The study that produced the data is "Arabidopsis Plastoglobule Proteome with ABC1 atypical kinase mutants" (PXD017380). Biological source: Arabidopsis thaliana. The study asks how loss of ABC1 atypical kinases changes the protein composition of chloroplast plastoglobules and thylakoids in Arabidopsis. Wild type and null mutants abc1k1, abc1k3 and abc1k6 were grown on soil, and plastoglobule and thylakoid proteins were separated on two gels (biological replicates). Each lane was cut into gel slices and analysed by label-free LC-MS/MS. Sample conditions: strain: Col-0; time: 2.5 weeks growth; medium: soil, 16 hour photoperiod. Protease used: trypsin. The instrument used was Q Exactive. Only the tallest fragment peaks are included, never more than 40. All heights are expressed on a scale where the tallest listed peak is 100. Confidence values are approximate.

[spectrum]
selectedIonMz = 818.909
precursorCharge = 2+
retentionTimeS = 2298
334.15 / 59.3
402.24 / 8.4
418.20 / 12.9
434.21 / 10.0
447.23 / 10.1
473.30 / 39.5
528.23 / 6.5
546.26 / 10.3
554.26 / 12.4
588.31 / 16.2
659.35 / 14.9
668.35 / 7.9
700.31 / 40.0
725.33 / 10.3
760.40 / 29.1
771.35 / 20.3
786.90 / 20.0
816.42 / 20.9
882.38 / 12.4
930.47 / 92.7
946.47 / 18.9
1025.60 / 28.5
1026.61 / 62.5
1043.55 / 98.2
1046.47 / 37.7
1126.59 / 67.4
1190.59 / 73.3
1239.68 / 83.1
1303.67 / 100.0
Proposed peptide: M[Oxidation]SVLM[Oxidation]INDIDAGLGR
Est. probability: 0.99
Could also be: none
Modifications: oxidation on M1 and oxidation on M5
Molecular formula: C67H117N19O24S2
Matched intensity: 63%
Bonds covered: 6 of 14
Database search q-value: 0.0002
Measured neutral mass: 1635.803 Da
Stretches of unproven order: M1-V3, D8-I9, D10-R15
Interpreted peaks: b3+ 334.15; b4+ 447.23; y6+ 588.31; p-CH4SO++ 786.90; y8+ 816.42; y9+ 930.47; y10+ 1043.55; y11-CH4SO+ 1126.59; y11+ 1190.59; y12-CH4SO+ 1239.68; y12+ 1303.67